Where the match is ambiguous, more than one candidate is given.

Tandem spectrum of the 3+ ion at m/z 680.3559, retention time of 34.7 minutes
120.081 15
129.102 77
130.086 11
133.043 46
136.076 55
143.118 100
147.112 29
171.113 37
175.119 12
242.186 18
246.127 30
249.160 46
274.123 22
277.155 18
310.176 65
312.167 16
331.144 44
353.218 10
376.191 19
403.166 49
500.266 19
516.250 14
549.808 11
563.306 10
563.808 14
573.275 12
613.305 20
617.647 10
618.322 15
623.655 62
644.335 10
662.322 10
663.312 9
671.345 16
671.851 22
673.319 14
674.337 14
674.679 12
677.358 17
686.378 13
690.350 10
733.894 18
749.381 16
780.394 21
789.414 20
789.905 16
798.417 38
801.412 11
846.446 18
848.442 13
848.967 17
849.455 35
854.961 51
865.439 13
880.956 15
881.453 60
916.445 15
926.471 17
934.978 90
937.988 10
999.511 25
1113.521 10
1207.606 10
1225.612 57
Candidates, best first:
- AVC[Carbamidomethyl]LELKPEPTKTFDYK (confidence 99%)
Mods: carbamidomethylation on C3; Formula: C93H147N21O28S; Calculated mass: 2038.0445 Da; Precursor mass error: +0.7 ppm; Cleavages seen: 11 of 16; Measured neutral mass: 2038.046 Da
Peak assignments:
147.112: y1
310.176: y2
673.319: y5
801.412: y6
999.511: y8
500.266: y8++
1225.612: y10
613.305: y10++
677.358: y11++
733.894: y12++
798.417: y13++
854.961: y14++
934.978: y15++
623.655: y15+++
171.113: b2
331.144: b3
573.275: b5
865.439: b15++
129.102: y1-H2O
130.086: y1-NH3
1207.606: y10-H2O
789.414: y13-H2O++
789.905: y13-NH3++
846.446: y14-NH3++
926.471: y15-NH3++
143.118: a2
674.679: precursor-NH3+++
242.186: int. LK
246.127: int. C[Carbamidomethyl]L-CO
274.123: int. C[Carbamidomethyl]L
403.166: int. C[Carbamidomethyl]LE
516.250: int. C[Carbamidomethyl]LEL
690.350: int. PTKTFD
120.081: F immonium
133.043: C(cam) immonium
136.076: Y immonium

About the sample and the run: Sample details: run type: standard. Fragmentation by HCD. Sample: chemically synthesised peptides.